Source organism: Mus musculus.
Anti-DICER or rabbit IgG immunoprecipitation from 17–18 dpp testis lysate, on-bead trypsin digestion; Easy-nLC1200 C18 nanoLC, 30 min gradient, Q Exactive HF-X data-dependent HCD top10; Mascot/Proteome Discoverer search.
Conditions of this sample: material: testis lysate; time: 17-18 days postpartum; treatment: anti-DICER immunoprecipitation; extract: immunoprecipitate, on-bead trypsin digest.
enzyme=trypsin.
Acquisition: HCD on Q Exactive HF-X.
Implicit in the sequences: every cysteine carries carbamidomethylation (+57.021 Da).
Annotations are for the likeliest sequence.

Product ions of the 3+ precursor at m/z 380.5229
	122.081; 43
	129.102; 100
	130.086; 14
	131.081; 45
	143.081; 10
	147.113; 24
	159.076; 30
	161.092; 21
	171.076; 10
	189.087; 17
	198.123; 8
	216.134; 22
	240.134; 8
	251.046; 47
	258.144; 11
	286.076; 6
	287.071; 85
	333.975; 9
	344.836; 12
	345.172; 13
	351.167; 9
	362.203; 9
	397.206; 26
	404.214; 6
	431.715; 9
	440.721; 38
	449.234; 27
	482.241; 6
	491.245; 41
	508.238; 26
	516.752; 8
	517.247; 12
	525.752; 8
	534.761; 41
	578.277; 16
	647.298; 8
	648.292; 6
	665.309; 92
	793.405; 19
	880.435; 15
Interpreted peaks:
y1 +K: 147.113
y3 +SQ: 362.203
y4 +S: 449.234
y5 +E: 578.277
y6 +S: 665.309
y7 +K: 793.405
y7^2: 397.206
y8 +S: 880.435
y8^2: 440.721
y9^2 +T: 491.245
y10^2 +S: 534.761
b2 +AS: 159.076
y1-H2O: 129.102
y1-NH3: 130.086
y2-NH3: 258.144
y6-H2O: 647.298
y8-H2O^2: 431.715
y9-H2O^2: 482.241
y10-H2O^2: 525.752
a2: 131.081
int. ST-CO: 161.092
int. ST-H2O: 171.076
int. ST: 189.087
int. SK-H2O: 198.123
int. SK: 216.134
int. STSK: 404.214
Peptide call: ASTSKSESSQK
Est. probability: 0.99
Elemental formula: C44H78N14O21
Matched intensity: 69%
Cleavages seen: 9 of 10
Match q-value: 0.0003
From protein: Small ribosomal subunit protein eS6 (Rps6, P62754)
Protein's organism: Mus musculus
Neutral mass: 1138.547 Da
Residues whose order the peaks leave open: S9-Q10